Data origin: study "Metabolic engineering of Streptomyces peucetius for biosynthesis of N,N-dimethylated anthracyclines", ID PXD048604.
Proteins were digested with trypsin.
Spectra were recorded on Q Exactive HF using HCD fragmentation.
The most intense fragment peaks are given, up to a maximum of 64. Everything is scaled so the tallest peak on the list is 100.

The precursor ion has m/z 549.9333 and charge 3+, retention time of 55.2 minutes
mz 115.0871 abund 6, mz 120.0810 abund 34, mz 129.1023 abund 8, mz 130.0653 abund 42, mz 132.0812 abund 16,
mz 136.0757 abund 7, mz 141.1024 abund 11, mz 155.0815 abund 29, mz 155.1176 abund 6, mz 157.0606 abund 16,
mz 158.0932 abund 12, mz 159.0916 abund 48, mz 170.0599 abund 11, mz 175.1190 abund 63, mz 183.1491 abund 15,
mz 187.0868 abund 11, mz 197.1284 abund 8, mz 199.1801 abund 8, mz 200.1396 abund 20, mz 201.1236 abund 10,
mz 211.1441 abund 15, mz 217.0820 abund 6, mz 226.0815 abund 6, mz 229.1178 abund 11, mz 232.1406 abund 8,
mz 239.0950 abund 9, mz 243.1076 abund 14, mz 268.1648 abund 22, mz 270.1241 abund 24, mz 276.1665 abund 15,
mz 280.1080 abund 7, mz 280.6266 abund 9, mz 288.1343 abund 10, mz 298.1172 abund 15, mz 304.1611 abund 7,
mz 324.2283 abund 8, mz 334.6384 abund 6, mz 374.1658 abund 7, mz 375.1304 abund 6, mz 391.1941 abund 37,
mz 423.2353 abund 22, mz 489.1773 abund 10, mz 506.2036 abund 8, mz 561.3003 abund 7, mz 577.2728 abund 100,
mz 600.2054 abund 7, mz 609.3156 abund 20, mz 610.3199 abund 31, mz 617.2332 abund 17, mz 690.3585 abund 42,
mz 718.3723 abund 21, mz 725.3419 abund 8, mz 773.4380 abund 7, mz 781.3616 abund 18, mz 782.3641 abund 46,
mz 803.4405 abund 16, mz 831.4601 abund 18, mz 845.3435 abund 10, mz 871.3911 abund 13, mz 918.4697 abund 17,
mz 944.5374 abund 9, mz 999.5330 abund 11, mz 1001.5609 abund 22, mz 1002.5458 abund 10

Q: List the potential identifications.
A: MDQNQLDILWSER
Reliability: 0.99
Runners-up: none close

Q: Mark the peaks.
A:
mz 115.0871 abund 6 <?>, mz 120.0810 abund 34 <?>, mz 129.1023 abund 8 <?>, mz 130.0653 abund 42 <?>, mz 132.0812 abund 16 <?>,
mz 136.0757 abund 7 <?>, mz 141.1024 abund 11 <?>, mz 155.0815 abund 29 <?>, mz 155.1176 abund 6 <?>, mz 157.0606 abund 16 <?>,
mz 158.0932 abund 12 <y1-17>, mz 159.0916 abund 48 <W immonium>, mz 170.0599 abund 11 <?>, mz 175.1190 abund 63 <y1>, mz 183.1491 abund 15 <?>,
mz 187.0868 abund 11 <?>, mz 197.1284 abund 8 <?>, mz 199.1801 abund 8 <?>, mz 200.1396 abund 20 <?>, mz 201.1236 abund 10 <?>,
mz 211.1441 abund 15 <?>, mz 217.0820 abund 6 <?>, mz 226.0815 abund 6 <?>, mz 229.1178 abund 11 <?>, mz 232.1406 abund 8 <?>,
mz 239.0950 abund 9 <?>, mz 243.1076 abund 14 <?>, mz 268.1648 abund 22 <?>, mz 270.1241 abund 24 <?>, mz 276.1665 abund 15 <?>,
mz 280.1080 abund 7 <?>, mz 280.6266 abund 9 <y4-17^2>, mz 288.1343 abund 10 <?>, mz 298.1172 abund 15 <?>, mz 304.1611 abund 7 <y2>,
mz 324.2283 abund 8 <?>, mz 334.6384 abund 6 <?>, mz 374.1658 abund 7 <y3-17>, mz 375.1304 abund 6 <b3>, mz 391.1941 abund 37 <y3>,
mz 423.2353 abund 22 <?>, mz 489.1773 abund 10 <b4>, mz 506.2036 abund 8 <?>, mz 561.3003 abund 7 <?>, mz 577.2728 abund 100 <y4>,
mz 600.2054 abund 7 <b5-17>, mz 609.3156 abund 20 <?>, mz 610.3199 abund 31 <?>, mz 617.2332 abund 17 <b5>, mz 690.3585 abund 42 <y5>,
mz 718.3723 abund 21 <?>, mz 725.3419 abund 8 <?>, mz 773.4380 abund 7 <?>, mz 781.3616 abund 18 <?>, mz 782.3641 abund 46 <?>,
mz 803.4405 abund 16 <y6>, mz 831.4601 abund 18 <?>, mz 845.3435 abund 10 <b7>, mz 871.3911 abund 13 <?>, mz 918.4697 abund 17 <y7>,
mz 944.5374 abund 9 <?>, mz 999.5330 abund 11 <?>, mz 1001.5609 abund 22 <?>, mz 1002.5458 abund 10 <?>

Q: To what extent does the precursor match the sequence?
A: The computed m/z is 549.9314; the error is therefore +3.5 ppm.

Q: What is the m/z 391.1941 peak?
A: What appears at m/z 391.1941 is y3, namely the last 3 residues (SER), charge 1+.

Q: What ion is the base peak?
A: The identity of the m/z 577.2728 peak is y4: the last 4 residues (WSER), charge 1+.

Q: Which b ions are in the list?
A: b3, b4, b5 and b7.